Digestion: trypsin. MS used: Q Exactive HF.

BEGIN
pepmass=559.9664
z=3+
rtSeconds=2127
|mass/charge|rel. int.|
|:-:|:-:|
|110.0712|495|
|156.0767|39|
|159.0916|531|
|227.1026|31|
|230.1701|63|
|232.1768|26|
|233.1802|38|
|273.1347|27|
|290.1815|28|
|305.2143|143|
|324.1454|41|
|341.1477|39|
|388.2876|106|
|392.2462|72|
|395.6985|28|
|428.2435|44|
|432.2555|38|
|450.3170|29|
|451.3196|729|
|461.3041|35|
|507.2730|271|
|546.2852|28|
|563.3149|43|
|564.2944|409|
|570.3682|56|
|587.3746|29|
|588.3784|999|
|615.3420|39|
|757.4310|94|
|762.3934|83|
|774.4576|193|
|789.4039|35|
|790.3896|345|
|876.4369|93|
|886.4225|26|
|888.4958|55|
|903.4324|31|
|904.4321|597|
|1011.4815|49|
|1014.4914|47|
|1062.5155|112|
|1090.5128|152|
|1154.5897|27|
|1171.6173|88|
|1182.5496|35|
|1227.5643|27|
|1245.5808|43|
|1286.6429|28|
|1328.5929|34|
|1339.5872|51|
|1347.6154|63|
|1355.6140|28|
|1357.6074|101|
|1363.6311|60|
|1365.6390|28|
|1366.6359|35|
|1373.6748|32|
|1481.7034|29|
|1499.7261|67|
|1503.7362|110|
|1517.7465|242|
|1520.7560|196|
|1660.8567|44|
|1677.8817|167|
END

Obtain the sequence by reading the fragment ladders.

From precursor m/z 559.9664 and charge 3+, the neutral mass comes to 1676.877 Da.

The y-ion series, read from the C-terminus, with a start of 19.018 (water plus a proton):
y1 451.3196: +432.3018 = K(+304.21)
y2 588.3784: +137.0588 = H
y3 774.4576: +186.0792 = W
y4 888.4958: +114.0382 = N
y(n) 1171.6173: +283.1215 = perhaps P + W (order unknown)
y(n) 1286.6429: +115.0256 = tentatively D
The gap from the last y ion to the whole peptide (MH+) is 391.24, which corresponds to S with the terminal +304.21

The b series goes from the N-terminus, and its starting value is a proton (1.007):
b1 392.2462: +391.2389 = S with the terminal +304.21
b2 507.2730: +115.0268 = tentatively D
b3 564.2944: +57.0214 = G
b5 790.3896: +226.0952 = perhaps E + P (order unknown)
b6 904.4321: +114.0425 = N
b7 1090.5128: +186.0807 = W
b8 1227.5643: +137.0515 = H
Subtract the last b ion from the whole peptide (MH+, less water): 432.31 = K(+304.21)

Sequence with mass gaps: [+304.2071]-S[115.0268 Da]G[226.0952 Da]NWHK[+304.2071].

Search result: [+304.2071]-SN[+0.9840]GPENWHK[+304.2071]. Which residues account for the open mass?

The gap of 115.0268 is N[+0.9840], calculated 115.027.
The gap of 226.0952 is PE, calculated 226.095.
Whole peptide: calculated 1676.877 Da, measured 1676.877.

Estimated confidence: very strong
Fragment assignments: y2 (588.3784) | y1 (451.3196) | b6 (904.4321) | imm(W) (159.0916) | imm(H) (110.0712) | b3 (564.2944) | b5 (790.3896) | b2 (507.2730) | y3 (774.4576) | prec (1677.8817) | b7 (1090.5128) | intact tag (305.2143) | a7 (1062.5155) | y3-NH3 (757.4310) | a6 (876.4369) | y7 (1171.6173) | a5 (762.3934) | b1 (392.2462) | y2-H2O (570.3682) | y4 (888.4958) | internal WH (324.1454) | internal PEN (341.1477) | internal PE (227.1026) | y8 (1286.6429) | b3-H2O (546.2852) | b8 (1227.5643) | y7-NH3 (1154.5897) | b6-H2O (886.4225)